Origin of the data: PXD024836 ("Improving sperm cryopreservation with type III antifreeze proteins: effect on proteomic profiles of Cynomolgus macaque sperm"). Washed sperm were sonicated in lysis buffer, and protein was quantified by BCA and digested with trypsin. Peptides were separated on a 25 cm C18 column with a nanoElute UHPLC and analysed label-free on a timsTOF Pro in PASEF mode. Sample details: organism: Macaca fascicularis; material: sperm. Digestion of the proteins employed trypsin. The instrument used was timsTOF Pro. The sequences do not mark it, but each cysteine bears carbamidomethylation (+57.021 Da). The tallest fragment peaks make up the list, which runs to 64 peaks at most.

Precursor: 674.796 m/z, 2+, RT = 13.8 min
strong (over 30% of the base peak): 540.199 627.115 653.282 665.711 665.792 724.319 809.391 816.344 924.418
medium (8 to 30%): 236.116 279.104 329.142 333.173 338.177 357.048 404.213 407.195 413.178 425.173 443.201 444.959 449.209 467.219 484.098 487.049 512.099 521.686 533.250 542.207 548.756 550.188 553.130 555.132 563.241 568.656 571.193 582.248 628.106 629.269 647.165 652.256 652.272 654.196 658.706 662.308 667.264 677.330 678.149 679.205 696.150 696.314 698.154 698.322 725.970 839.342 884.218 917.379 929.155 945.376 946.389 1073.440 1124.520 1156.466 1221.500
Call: QD[Dehydrated]AQDLYEAGEK
P(correct): 85%
Runners-up: nothing close
PTMs: dehydration on D2; Molecular formula: C57H85N15O23; Share of listed intensity explained: 37%
Fragment ions:
y3+ +GEK	333.173
y4+ +A	404.213
y5+ +E	533.250
y6+ +Y	696.314
y7+ +L	809.391
y8+ +D	924.418
b4+	425.173
b5+ +D	540.199
b6+ +L	653.282
b7+ +Y	816.344
b8+ +E	945.376
b10+ +AG	1073.440
b3-H2O+	279.104
precursor-H2O++	665.792